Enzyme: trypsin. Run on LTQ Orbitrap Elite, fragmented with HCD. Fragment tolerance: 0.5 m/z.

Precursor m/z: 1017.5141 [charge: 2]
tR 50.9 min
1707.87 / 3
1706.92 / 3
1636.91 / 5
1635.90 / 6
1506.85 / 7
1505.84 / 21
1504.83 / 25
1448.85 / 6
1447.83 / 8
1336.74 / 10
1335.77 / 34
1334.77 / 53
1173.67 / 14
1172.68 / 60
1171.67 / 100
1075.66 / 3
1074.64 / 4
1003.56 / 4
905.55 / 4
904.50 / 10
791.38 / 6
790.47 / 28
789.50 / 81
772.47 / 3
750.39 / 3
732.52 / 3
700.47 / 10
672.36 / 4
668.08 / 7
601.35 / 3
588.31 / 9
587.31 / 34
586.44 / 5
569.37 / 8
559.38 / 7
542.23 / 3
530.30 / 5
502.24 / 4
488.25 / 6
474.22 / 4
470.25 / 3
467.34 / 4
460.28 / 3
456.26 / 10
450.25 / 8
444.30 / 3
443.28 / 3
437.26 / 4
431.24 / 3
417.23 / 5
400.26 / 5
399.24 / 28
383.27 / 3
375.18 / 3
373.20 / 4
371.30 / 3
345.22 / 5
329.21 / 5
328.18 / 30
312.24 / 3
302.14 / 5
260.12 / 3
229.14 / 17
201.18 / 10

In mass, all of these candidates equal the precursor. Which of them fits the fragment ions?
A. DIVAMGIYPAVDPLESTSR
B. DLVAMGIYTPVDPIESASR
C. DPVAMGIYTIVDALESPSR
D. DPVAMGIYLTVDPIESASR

DIVAMGIYPAVDPLESTSR (A).

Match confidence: firm
Annotated peaks: 201.18 a2, 229.14 b2, 328.18 b3, 345.22 y3-H2O, 371.30 a4, 399.24 b4, 400.26 b4 isotope, 450.25 y4, 530.30 b5, 559.38 a6, 569.37 b6-H2O, 586.44 y11++, 587.31 b6, 588.31 b6 isotope, 668.08 y12++, 672.36 a7, 700.47 b7, 772.47 y7-NH3, 789.50 y7, 790.47 y7 isotope, 904.50 y8, 905.55 y8 isotope, 1074.64 y10, 1075.66 y10 isotope, 1171.67 y11, 1172.68 y11 isotope, 1334.77 y12, 1335.77 y12 isotope, 1447.83 y13, 1448.85 y13 isotope, 1504.83 y14, 1505.84 y14 isotope, 1635.90 y15, 1636.91 y15 isotope, 1706.92 y16, 1707.87 y16 isotope